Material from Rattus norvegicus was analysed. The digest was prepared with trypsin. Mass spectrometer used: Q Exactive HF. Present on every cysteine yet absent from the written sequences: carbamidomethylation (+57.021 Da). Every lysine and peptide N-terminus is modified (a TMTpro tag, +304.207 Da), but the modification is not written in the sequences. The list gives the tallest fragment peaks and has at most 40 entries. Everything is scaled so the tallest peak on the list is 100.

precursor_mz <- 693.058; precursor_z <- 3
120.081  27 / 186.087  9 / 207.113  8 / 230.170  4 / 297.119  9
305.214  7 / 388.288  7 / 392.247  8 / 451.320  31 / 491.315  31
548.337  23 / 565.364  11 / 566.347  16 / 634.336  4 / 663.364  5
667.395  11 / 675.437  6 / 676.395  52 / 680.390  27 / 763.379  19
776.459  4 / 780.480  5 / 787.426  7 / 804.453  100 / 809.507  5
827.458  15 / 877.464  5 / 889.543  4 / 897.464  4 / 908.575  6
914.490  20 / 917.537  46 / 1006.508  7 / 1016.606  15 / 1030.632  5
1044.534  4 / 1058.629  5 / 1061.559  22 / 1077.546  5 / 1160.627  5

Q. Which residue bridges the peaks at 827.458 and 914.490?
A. That is a gap of 87.032, so it matches serine (S) (residue mass 87.032).

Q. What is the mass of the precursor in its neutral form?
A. Neutral mass = 3 × (m/z − 1.00728) = 2076.152 Da.

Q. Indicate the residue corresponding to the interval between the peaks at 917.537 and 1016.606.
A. The spacing of 99.069 matches valine (V), whose residue mass is 99.068.

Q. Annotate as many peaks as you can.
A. [(451.320, "y1"), (566.347, "y2"), (680.390, "y3"), (827.458, "y4"), (914.490, "y5"), (1061.559, "y6"), (1160.627, "y7"), (392.247, "b1"), (491.315, "b2"), (548.337, "b3"), (676.395, "b4"), (804.453, "b5"), (917.537, "b6"), (1016.606, "b7"), (663.364, "y3-NH3"), (897.464, "y5-NH3"), (1044.534, "y6-NH3"), (787.426, "b5-NH3"), (776.459, "a5"), (889.543, "a6"), (186.087, "internal GQ"), (120.081, "imm(F)"), (305.214, "tag ion")]

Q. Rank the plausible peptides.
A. SVGQQLVFSFNDK
Reliability: 0.99

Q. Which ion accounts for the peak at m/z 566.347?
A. The peak at m/z 566.347 is y2: the last 2 residues (DK), charge 1+.

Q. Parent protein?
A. Vesicle-fusing ATPase (Nsf, Q9QUL6), residues 131 to 143; number of other genes with the same peptide: 1.

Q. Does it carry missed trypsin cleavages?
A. Zero.

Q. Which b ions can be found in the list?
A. b1, b2, b3, b4, b5, b6 and b7.